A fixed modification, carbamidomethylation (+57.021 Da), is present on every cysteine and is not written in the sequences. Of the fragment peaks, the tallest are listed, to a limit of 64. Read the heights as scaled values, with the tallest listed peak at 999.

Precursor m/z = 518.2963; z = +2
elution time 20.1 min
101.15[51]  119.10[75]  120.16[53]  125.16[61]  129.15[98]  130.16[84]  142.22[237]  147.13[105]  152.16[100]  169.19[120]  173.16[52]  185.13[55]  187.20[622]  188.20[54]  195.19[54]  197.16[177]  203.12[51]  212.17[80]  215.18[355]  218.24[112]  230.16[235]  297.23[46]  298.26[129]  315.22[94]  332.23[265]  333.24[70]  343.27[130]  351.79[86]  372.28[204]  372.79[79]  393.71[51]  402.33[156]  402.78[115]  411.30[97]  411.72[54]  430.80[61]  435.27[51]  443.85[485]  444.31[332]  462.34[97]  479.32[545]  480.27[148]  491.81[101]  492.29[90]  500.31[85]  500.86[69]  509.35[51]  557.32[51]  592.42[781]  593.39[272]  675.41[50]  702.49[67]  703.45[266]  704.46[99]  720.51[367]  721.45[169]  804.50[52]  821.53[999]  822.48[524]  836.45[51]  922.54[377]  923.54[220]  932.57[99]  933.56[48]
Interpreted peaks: 120.16 -> F immonium, 129.15 -> y1-18, 147.13 -> y1, 187.20 -> a2, 197.16 -> b2-18, 215.18 -> b2, 218.24 -> y2, 298.26 -> b3-18, 315.22 -> y3-17, 332.23 -> y3, 402.33 -> y7-18^2, 411.30 -> y7^2, 444.31 -> b4, 479.32 -> y4, 480.27 -> y4+i, 509.35 -> precursor-18^2, 557.32 -> b5, 592.42 -> y5, 593.39 -> y5+i, 702.49 -> y6-18, 703.45 -> y6-17, 704.46 -> b6, 720.51 -> y6, 721.45 -> y6+i, 804.50 -> y7-17, 821.53 -> y7, 822.48 -> y7+i, 922.54 -> y8, 923.54 -> y8+i
Putative peptide: LTTQLFNAK (99%)
Mass error: +1.9 ppm
Explained intensity: 69%
Cleavages seen: 8 of 8
From protein: ferredoxin--NADP(+) reductase (Nmar_0253, A9A321)
Protein's organism: Nitrosopumilus maritimus
Residues whose order the peaks leave open: none

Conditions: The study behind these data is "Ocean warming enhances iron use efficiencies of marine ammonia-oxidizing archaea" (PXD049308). Source species: Nitrosopumilus maritimus SCM1. The sample: strain: SCM1; material: whole cells; medium: trace metal clean medium with 1 mM ammonia. The protease here was trypsin. Instrument | Orbitrap Fusion. Low-resolution MS/MS; allow 0.5 m/z on fragment masses.